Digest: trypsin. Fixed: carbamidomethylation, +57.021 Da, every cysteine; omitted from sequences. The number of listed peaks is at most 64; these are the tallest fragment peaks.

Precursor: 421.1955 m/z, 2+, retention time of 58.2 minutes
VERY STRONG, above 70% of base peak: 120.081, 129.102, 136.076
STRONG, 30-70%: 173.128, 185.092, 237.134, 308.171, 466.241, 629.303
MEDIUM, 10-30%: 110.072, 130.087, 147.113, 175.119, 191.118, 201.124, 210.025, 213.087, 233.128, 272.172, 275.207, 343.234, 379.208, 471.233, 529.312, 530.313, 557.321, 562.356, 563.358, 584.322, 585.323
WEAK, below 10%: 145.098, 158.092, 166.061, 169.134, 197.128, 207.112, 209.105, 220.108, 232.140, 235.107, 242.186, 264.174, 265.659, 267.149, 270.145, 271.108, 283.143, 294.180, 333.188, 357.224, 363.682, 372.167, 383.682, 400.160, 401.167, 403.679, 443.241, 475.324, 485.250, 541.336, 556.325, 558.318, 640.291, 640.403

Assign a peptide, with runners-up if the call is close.
DPYSFGR - near certain

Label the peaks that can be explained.
m/z 120.081: imm(F)
m/z 136.076: imm(Y)
m/z 466.241: y4
m/z 629.303: y5
m/z 185.092: a2
m/z 175.119: y1
m/z 213.087: b2
m/z 379.208: y3
m/z 363.682: y6^2
m/z 232.140: y2
m/z 158.092: y1-NH3
Likely co-fragmented peptide: VHAYIISSLKK (3+), giving y1 147.113, b2 237.134, y2 275.207, b3 308.171, b4 471.233, y4 475.324, y5 562.356, b5 584.322